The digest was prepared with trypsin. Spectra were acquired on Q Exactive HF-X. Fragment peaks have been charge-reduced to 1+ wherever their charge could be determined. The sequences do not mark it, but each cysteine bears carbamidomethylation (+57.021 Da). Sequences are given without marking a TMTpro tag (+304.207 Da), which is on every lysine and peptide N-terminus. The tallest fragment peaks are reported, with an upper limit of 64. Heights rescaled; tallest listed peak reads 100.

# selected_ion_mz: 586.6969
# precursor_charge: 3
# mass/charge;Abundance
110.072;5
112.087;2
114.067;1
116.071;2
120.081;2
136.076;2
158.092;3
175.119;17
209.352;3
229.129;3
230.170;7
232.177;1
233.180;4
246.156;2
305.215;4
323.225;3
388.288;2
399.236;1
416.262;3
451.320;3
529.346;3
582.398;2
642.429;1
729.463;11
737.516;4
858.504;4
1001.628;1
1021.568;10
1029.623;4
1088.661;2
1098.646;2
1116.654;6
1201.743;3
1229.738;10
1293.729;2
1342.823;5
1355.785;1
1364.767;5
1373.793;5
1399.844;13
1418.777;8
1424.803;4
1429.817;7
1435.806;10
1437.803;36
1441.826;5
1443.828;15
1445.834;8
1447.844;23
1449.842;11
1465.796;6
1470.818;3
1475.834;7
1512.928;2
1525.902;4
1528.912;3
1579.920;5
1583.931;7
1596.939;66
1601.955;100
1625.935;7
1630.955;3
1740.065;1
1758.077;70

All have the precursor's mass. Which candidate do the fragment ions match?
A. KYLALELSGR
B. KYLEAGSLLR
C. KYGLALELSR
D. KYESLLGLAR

D, which is KYESLLGLAR.

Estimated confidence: 0.99
Interpreted peaks:
m/z 112.087: immonium R-NH3
m/z 136.076: immonium Y
m/z 158.092: y1-NH3
m/z 175.119: y1
m/z 229.129: y2-NH3
m/z 246.156: y2
m/z 305.215: tag ion
m/z 399.236: y4-NH3
m/z 416.262: y4
m/z 529.346: y5
m/z 642.429: y6
m/z 729.463: y7
m/z 737.516: b1
m/z 858.504: y8
m/z 1001.628: a3
m/z 1021.568: y9
m/z 1029.623: b3
m/z 1088.661: a4
m/z 1098.646: b4-H2O
m/z 1116.654: b4
m/z 1201.743: a5
m/z 1229.738: b5
m/z 1342.823: b6
m/z 1399.844: b7
m/z 1512.928: b8
m/z 1758.077: parent